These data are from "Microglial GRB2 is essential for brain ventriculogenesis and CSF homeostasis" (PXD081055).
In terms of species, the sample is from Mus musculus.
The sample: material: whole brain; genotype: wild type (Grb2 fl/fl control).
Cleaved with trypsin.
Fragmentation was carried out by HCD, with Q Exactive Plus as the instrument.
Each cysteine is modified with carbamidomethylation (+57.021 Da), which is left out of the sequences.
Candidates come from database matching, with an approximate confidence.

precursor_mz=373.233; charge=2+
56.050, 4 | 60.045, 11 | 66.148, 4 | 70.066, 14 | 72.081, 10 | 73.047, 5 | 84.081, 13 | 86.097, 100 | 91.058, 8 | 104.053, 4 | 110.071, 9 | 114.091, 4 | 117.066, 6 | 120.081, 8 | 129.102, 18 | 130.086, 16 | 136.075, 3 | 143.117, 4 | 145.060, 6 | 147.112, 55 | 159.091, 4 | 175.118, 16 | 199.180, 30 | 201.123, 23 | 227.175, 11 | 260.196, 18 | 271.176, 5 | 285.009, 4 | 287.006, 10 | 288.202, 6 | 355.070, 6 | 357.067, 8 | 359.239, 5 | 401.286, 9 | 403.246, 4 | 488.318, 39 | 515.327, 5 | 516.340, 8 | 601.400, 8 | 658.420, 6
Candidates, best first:
#1 SGLSLLR 0.98
Modified residues: none
Chemical formula: C32H60N10O10
Calculated monoisotopic mass: 744.4494 Da
Backbone bonds with an ion: 6 of 6
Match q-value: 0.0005
Matched peaks:
| m/z | ion |
|---|---|
| 60.045 | a1 |
| 86.097 | L/I immonium |
| 117.066 | a2 |
| 145.060 | b2 |
| 175.118 | y1 |
| 199.180 | int. LL-CO |
| 201.123 | int. LS |
| 227.175 | int. LL |
| 271.176 | y2-NH3 |
| 288.202 | y2 |
| 401.286 | y3 |
| 488.318 | y4 |
| 601.400 | y5 |
| 658.420 | y6 |